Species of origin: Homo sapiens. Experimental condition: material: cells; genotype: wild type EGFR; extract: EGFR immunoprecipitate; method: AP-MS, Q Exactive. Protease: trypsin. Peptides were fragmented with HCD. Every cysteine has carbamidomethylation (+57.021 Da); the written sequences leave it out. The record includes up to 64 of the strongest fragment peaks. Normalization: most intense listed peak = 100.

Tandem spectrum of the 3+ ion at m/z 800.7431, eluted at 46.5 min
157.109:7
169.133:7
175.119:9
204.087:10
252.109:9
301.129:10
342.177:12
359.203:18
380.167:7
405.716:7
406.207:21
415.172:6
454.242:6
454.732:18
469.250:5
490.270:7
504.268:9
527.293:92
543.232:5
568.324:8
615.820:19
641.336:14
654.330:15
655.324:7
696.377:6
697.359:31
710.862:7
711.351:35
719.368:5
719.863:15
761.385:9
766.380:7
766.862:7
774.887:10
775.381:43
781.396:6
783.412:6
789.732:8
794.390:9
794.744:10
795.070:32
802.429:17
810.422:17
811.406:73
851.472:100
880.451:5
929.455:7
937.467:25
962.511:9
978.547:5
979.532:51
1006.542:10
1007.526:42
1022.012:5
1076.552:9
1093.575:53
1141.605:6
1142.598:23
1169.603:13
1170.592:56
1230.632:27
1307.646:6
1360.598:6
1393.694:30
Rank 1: RPAGSVQN[Deamidated]PVYHNQPLNPAPSR
Estimated probability: 75%
Next best: RPAGSVQ[Deamidated]NPVYHNQPLNPAPSR, probability 25%
Species: Homo sapiens | Neutral mass: 2399.207 Da
Assigned peaks (best match): y8 at 851.472, y5 at 527.293, b8 at 811.406, b11 at 1170.592, y10 at 1093.575, y9 at 979.532, b14++ at 775.381, b10 at 1007.526, b13++ at 711.351, prec-NH3+++ at 795.070, y12++ at 697.359, y12 at 1393.694, y11 at 1230.632, b17++ at 937.467, a11 at 1142.598, b8++ at 406.207, y11++ at 615.820, b9++ at 454.732, y3 at 359.203, b12++ at 654.330, y6 at 641.336, y3-NH3 at 342.177, internal-YH at 301.129, prec-H2O+++ at 794.744, y9-NH3 at 962.511, internal-HN at 252.109, y10-NH3 at 1076.552, y1 at 175.119, b10++ at 504.268, b6 at 568.324, internal-HNQ at 380.167, y9++ at 490.270, b14-NH3++ at 766.862, y1-H2O at 157.109, b14-H2O++ at 766.380, internal-YHN at 415.172, b12 at 1307.646, b7 at 696.377, a8 at 783.412, internal-YHNQ at 543.232, b5 at 469.250, b16++ at 880.451